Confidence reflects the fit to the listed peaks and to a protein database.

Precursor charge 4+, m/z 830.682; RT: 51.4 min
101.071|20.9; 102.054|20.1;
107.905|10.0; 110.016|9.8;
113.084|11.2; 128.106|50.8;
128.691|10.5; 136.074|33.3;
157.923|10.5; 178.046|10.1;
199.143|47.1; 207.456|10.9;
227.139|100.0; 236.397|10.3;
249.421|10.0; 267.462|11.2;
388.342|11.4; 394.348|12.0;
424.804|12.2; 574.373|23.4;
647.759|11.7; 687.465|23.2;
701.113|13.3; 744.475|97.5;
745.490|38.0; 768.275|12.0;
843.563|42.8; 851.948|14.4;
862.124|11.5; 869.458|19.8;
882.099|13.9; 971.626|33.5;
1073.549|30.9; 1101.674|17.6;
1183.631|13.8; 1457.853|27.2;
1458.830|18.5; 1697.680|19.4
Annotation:
m/z 101.071: imm. Q
m/z 102.054: imm. E
m/z 128.106: a1
m/z 136.074: imm. Y
m/z 199.143: a2
m/z 227.139: b2
m/z 574.373: y5
m/z 687.465: y6
m/z 744.475: y7
Putative peptide: [+42.0106]-LAIEAGFRHIDSAYLYNNEEQVGLAIRSK
How sure: tentative
Not ruled out: -
Measured neutral mass: 3318.699 Da

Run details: Sample origin: Homo sapiens. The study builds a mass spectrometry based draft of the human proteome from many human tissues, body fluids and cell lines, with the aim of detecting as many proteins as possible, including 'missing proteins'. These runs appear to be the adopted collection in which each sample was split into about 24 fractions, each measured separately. Digest: trypsin. Method used for fragmentation: HCD.